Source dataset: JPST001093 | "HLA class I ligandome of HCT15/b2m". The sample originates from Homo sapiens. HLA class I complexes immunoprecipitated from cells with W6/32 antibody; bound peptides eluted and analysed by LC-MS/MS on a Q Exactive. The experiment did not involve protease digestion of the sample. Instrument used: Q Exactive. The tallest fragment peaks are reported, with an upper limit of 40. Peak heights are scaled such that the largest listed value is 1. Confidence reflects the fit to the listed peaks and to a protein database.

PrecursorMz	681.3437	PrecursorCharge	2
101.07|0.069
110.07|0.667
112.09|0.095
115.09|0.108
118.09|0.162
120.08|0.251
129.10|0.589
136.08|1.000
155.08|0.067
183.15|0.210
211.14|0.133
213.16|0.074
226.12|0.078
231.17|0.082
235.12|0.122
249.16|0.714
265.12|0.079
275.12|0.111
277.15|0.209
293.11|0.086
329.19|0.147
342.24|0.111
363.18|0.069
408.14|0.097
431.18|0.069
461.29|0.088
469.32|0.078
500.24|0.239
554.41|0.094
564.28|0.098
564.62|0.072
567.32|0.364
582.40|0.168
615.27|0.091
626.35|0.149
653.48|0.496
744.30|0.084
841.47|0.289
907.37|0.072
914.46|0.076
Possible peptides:
1. IYEDPQHHPLL: 90%
Precursor error: -3.5 ppm | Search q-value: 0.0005 | From protein: DDB1- and CUL4-associated factor 7 (DCAF7, P61962) | Position in protein: 215-225 | Organism: Homo sapiens | Observed mass: 1360.673 Da
Fragment ions: {"342.24": "y3", "841.47": "y7", "277.15": "b2", "461.29": "y4-H2O", "249.16": "a2", "363.18": "int. PQH", "408.14": "int. YED", "500.24": "int. PQHH", "101.07": "imm Q", "110.07": "imm H", "136.08": "imm Y"}